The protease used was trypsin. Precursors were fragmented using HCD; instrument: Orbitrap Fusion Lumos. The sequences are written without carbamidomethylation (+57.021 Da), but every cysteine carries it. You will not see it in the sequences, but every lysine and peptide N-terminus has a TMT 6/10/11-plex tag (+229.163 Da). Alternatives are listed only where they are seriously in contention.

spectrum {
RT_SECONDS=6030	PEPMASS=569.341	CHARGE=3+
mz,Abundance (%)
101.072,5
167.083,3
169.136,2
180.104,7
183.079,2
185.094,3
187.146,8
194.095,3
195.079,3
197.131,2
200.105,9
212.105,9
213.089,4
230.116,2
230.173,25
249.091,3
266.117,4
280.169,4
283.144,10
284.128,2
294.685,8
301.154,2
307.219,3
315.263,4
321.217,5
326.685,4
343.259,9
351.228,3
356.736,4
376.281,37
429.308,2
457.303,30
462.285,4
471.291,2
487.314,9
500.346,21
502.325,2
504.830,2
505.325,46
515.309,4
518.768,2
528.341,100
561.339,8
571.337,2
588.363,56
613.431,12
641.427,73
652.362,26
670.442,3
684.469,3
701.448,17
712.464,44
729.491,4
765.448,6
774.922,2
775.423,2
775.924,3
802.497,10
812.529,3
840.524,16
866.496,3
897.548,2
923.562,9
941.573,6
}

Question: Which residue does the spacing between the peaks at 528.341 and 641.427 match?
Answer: It works out to 113.086, which fits leucine or isoleucine (L/I) (residue mass 113.084).

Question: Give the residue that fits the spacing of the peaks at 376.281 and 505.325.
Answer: Delta = 129.044; match: glutamate (E) (residue mass 129.043).

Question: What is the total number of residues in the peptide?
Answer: The peptide has 11 residues.

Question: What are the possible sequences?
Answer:
* LNAIAQTLM(+15.99)EK 99%

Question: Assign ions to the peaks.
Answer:
b3	528.341
b4	641.427
y3-64	588.363
y2	505.325
b5	712.464
y1	376.281
b2	457.303
y3	652.362
whole tag	230.173
a3	500.346
y4-64	701.448
b6	840.524
a4	613.431
int(AQT-18)	283.144
y5-64	802.497
b1	343.259
int(QT-18)	212.105
y2-18	487.314
int(AQ)	200.105
b7-18	923.562
y3-64^2	294.685
b7	941.573
y4	765.448
imm. Q	101.072
y3^2	326.685
a1	315.263
a6	812.529
y5	866.496
a5	684.469
int(AQT)	301.154
int(QT)	230.116
a2	429.308

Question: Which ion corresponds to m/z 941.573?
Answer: It is b7 at m/z 941.573: the first 7 residues (LNAIAQT), charge 1+.

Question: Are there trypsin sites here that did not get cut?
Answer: No.

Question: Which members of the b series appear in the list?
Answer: b1, b2, b3, b4, b5, b6 and b7.

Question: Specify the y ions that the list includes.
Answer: y1, y2, y3, y4 and y5.